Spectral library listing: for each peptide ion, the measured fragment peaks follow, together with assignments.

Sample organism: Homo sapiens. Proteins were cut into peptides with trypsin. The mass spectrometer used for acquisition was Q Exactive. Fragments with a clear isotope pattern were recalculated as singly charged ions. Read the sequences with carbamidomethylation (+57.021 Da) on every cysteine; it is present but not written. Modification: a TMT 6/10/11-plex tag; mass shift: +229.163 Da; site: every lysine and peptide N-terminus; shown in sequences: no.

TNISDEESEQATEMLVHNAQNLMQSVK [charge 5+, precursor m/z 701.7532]
<pre>
110.071 : 31 = imm(H)
171.076 : 65
173.149 : 20
189.086 : 27 = int(ES-CO)
199.071 : 109 = int(ES-H2O)
200.102 : 26 = int(QA)
200.139 : 25
203.066 : 30 = int(SD)
217.081 : 149 = int(ES)
230.169 : 156 = cleaved tag
231.097 : 27 = int(TE)
240.097 : 40
241.081 : 64
245.076 : 67 = int(DE)
252.108 : 32 = int(HN)
259.095 : 50
279.675 : 28
284.124 : 25
310.102 : 25
331.217 : 110 = b1
345.139 : 25 = int(SEQ)
347.137 : 21 = int(MQS)
376.274 : 999 = y1
417.265 : 26 = a2
425.127 : 23
445.259 : 605 = b2
451.204 : 46 = int(HNAQ)
475.343 : 350 = y2
503.738 : 22
512.844 : 25
530.349 : 174 = a3
544.756 : 20
548.222 : 22
558.343 : 441 = b3
561.372 : 50
562.375 : 803 = y3
565.246 : 130
627.366 : 49 = b4-H2O
645.375 : 356 = b4
663.804 : 21
672.422 : 243 = y4-H2O
673.406 : 296 = y4-NH3
690.433 : 566 = y4
741.397 : 22
742.394 : 29 = b5-H2O
760.402 : 886 = b5
794.397 : 72
821.472 : 274 = y5
861.451 : 60 = a6
889.444 : 583 = b6
896.428 : 66
1018.484 : 383 = b7
1024.488 : 30
1049.612 : 20
1077.516 : 32 = a8
1078.505 : 25
1087.508 : 161 = b8-H2O
1105.519 : 160 = b8
1130.022 : 33
1165.050 : 20 = b19^2+
1206.558 : 29 = a9
1216.552 : 115 = b9-H2O
1234.561 : 93 = b9
1251.614 : 32
</pre>
Confidence: 99%

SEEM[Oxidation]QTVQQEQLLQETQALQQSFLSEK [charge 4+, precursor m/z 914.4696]
<pre>
120.081 : 34 = imm(F)
189.822 : 23
212.102 : 42 = int(QT-H2O)
213.085 : 28
221.022 : 26
230.113 : 43 = int(QT)
230.170 : 377 = cleaved tag
239.113 : 29
240.097 : 228 = int(QE-H2O)
241.082 : 82
242.149 : 54 = int(QL)
257.124 : 69 = int(QQ)
258.108 : 49 = int(QE)
258.478 : 28
274.879 : 26
340.338 : 29
341.146 : 71 = int(QET-H2O)
348.189 : 37 = int(SFL)
359.155 : 35 = int(QET)
361.392 : 32
368.157 : 60 = int(QQE-H2O)
369.139 : 54
371.193 : 80 = int(EQL)
376.275 : 325 = y1
386.166 : 99 = int(QQE)
444.217 : 58
476.217 : 79 = int(M[Oxidation]QTV)
493.202 : 29
505.318 : 217 = y2
514.225 : 32 = int(QQEQ)
516.746 : 175
575.289 : 198 = b3
580.778 : 32
592.349 : 999 = y3
639.373 : 34
651.343 : 32
671.331 : 42
687.708 : 34
705.435 : 667 = y4
722.321 : 98 = b4
756.407 : 35
774.509 : 38
786.382 : 126 = b5-CH4SO
838.901 : 166
842.269 : 36
850.378 : 55 = b5
852.503 : 202 = y5
933.417 : 369 = b6-H2O
939.533 : 382 = y6
940.331 : 38
951.429 : 393 = b6
1050.491 : 724 = b7
1067.585 : 121 = y7
1086.566 : 36
1114.562 : 66 = b8-CH4SO
1178.551 : 118 = b8
1195.651 : 139 = y8
1306.622 : 53 = b9
1343.132 : 37
1475.636 : 42
1654.257 : 45
1694.225 : 49
1827.046 : 964
2813.483 : 52
</pre>
Confidence: 99%